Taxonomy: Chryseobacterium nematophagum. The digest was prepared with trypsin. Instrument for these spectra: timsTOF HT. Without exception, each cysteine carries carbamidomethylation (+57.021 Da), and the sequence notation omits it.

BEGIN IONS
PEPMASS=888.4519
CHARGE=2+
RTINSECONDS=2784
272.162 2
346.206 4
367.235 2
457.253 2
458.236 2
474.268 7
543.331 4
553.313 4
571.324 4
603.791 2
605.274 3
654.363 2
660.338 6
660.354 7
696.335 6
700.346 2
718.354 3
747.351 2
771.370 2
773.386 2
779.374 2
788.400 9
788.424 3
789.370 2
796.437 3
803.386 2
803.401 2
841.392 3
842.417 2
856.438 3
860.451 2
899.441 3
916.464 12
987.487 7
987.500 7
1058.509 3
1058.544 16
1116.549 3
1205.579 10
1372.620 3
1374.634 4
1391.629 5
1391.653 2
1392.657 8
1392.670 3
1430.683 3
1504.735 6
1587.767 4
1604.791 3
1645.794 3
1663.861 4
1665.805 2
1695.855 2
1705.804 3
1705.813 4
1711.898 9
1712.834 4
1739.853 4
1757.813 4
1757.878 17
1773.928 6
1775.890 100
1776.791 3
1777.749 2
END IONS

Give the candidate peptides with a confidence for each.
- IGTLWM(+15.99)AAQQWQQAK, probability 99%

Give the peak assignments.
272.162: b3, 346.206: y3, 367.235: b4-H2O, 474.268: y4, 543.331: a5, 553.313: b5-H2O, 571.324: b5, 654.363: b6-CH4SO, 660.354: y5, 696.335: y11++, 700.346: b6-H2O, 718.354: b6, 771.370: y6-NH3, 788.400: y6, 796.437: b8-CH4SO, 803.401: y13++, 842.417: b8-H2O, 899.441: y7-NH3, 916.464: y7, 987.500: y8, 1058.544: y9, 1116.549: b10, 1205.579: y10, 1374.634: y11-NH3, 1391.653: y11, 1430.683: b12, 1504.735: y12, 1587.767: y13-H2O, 1645.794: y14-NH3, 1775.890: precursor

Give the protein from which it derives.
Tetratricopeptide repeat protein (D1631_17585, A0A3M7TKP4), residues 209 to 223; number of other genes with the same peptide: 1.

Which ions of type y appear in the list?
y3, y4, y5, y6, y7, y8, y9, y10, y11, y12 and y13.

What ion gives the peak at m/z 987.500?
That's y8 at m/z 987.500, in other words the last 8 residues (AQQWQQAK), charge 1+.

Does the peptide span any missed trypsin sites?
None.